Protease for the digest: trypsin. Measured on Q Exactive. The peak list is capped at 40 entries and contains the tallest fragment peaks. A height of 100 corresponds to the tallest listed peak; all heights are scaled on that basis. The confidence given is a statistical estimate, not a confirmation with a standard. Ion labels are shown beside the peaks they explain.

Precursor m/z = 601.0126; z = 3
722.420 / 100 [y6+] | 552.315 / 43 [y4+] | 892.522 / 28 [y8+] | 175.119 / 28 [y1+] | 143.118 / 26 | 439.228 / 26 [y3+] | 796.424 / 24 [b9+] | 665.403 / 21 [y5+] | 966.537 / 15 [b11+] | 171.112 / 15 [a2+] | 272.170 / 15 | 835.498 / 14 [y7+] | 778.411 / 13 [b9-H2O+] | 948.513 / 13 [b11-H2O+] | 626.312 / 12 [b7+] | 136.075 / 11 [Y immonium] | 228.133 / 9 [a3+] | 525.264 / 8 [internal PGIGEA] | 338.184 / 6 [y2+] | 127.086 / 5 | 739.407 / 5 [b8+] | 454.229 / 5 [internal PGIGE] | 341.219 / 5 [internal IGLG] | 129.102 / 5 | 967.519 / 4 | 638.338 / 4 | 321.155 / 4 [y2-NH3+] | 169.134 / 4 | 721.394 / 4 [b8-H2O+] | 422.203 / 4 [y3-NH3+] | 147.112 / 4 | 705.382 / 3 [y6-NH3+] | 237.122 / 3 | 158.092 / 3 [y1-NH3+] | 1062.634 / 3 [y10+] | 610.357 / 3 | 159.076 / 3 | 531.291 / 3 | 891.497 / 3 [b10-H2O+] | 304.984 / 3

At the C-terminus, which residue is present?
R = arginine.

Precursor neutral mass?
A neutral mass of 1800.016 Da follows from (m/z − 1.00728) × 3.

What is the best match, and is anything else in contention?
1. TPGIGEAIGLGIGIITYR 99%

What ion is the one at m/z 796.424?
The peak at m/z 796.424 is b9+: the first 9 residues (TPGIGEAIG), charge 1+.